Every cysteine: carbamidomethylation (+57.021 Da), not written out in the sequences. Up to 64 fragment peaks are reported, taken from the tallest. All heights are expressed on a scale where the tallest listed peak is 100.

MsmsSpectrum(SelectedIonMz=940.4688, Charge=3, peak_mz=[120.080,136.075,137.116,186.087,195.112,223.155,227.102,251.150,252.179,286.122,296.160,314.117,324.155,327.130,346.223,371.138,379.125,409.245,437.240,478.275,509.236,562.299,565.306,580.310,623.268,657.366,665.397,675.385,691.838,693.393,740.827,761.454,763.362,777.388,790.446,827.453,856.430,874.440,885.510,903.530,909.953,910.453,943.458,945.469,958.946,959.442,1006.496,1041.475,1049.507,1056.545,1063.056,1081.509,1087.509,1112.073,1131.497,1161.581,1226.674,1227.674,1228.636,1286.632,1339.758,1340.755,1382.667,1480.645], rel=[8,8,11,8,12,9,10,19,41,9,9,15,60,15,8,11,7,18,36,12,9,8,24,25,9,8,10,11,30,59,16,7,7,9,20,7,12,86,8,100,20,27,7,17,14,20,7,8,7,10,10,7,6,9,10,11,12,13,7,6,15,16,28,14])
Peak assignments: {"y2": 252.179, "y4": 478.275, "y5": 565.306, "y7": 777.388, "y8": 874.440, "y14": 1480.645, "y14++": 740.827, "y18++": 958.946, "b2": 251.150, "b5": 580.310, "b6": 693.393, "b7": 790.446, "b8": 903.530, "b11": 1226.674, "b12": 1339.758, "y1-H2O": 137.116, "y8-H2O": 856.430, "y9-H3PO4": 943.458, "y10-H3PO4": 1056.545, "y14-H3PO4": 1382.667, "y14-H3PO4++": 691.838, "y18-H3PO4++": 909.953, "b3-H2O": 346.223, "b5-H2O": 562.299, "b6-H2O": 675.385, "a2": 223.155, "a6": 665.397, "internal PP": 195.112, "internal PE": 227.102, "internal PPE": 324.155, "internal PGGD": 327.130, "internal LPPE": 437.240, "internal PPDSPE": 623.268, "y18-H3PO4++ 13C": 910.453, "y18++ 13C": 959.442, "b11 13C": 1227.674, "b12 13C": 1340.755}
Matches:
* HLLTDLPLPPELPGGDLS(+79.97)PPDSPEPK(+8.01) | 0.99
Mods: phosphorylation on S18 and a heavy SILAC label on K26 | Formula: C118[13C]6H196N27[15N]2O43P | Monoisotopic mass: 2818.3921 Da | Error: -2.7 ppm | Share of listed intensity explained: 78% | Source protein: Cyclin-dependent kinase 12 (CDK12, Q9NYV4) | Residues: 664-689 | Organism: Homo sapiens | Observed mass: 2818.385 Da

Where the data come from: The sample is from Homo sapiens. The data come from Orbitrap Fusion.